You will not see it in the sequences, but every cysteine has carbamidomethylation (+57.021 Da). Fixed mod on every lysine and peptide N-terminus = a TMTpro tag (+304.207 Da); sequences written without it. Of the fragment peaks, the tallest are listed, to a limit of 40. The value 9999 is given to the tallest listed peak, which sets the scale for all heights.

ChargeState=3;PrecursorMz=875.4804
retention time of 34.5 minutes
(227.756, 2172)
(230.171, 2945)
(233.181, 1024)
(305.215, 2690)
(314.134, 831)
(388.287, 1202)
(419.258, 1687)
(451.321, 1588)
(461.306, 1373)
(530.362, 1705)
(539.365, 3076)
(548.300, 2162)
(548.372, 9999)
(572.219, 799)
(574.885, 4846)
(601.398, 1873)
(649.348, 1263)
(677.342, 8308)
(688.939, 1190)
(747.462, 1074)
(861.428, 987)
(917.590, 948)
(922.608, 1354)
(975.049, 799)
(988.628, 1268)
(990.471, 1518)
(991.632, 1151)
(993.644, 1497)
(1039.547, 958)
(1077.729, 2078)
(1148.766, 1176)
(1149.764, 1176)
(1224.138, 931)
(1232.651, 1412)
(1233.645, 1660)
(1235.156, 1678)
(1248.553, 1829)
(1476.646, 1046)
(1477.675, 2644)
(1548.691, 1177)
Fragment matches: tag ion at 305.215 | EPS internal at 314.134 | b1 at 419.258 | y1 at 451.321 | y2-H2O at 530.362 | y4 2+ at 539.365 | b2 at 548.300 | y2 at 548.372 | PSEEE internal at 572.219 | y5 2+ at 574.885 | APK internal at 601.398 | a3 at 649.348 | b3 at 677.342 | y7 2+ at 688.939 | b5 at 861.428 | b6 at 990.471 | y4 at 1077.729 | y5 at 1148.766 | y5 isotope at 1149.764 | b8 at 1248.553 | b10 at 1476.646
Ranked matches:
  NEEPSEEEIDAPKPK	0.99
Precursor mass error: +1.2 ppm; Matched intensity: 66%; Bond coverage: 10 of 14; Protein: Nucleolar RNA helicase 2 (DDX21, Q9NR30); Organism: Homo sapiens; Order taken from the database: P4-S5, I9-D10, P12-K13

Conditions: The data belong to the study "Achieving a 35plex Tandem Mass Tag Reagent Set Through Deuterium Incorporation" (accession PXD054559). Organism: Homo sapiens. Sample details: material: cells. The peptides come from proteins digested with trypsin. Fragment ions were generated by HCD.